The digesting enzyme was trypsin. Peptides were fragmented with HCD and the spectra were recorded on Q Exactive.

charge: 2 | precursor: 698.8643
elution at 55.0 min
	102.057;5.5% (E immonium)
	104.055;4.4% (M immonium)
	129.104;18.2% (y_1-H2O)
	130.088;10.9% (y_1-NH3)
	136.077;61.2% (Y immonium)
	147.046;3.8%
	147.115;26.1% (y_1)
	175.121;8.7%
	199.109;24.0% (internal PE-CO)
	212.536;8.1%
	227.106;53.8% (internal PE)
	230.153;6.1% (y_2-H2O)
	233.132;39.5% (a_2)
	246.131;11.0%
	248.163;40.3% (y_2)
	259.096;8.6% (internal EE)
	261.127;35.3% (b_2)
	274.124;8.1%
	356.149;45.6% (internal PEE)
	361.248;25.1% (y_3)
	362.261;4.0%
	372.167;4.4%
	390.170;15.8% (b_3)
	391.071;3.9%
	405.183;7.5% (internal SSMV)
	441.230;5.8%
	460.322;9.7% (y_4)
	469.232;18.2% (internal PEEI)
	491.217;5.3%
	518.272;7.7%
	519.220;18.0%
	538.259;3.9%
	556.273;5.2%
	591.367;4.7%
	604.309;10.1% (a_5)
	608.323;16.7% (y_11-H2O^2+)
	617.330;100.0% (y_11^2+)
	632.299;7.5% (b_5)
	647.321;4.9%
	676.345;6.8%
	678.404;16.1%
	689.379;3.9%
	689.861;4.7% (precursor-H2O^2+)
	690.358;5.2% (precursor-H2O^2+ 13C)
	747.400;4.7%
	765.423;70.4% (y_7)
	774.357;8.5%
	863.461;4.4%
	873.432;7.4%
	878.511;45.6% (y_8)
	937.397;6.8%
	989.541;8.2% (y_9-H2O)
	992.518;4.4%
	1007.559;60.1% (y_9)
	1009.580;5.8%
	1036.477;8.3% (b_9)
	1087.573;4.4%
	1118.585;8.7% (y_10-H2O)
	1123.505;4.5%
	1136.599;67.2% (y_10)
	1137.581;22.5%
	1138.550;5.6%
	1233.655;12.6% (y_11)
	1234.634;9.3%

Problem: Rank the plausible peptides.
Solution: YPEEISSMVLTK, 99%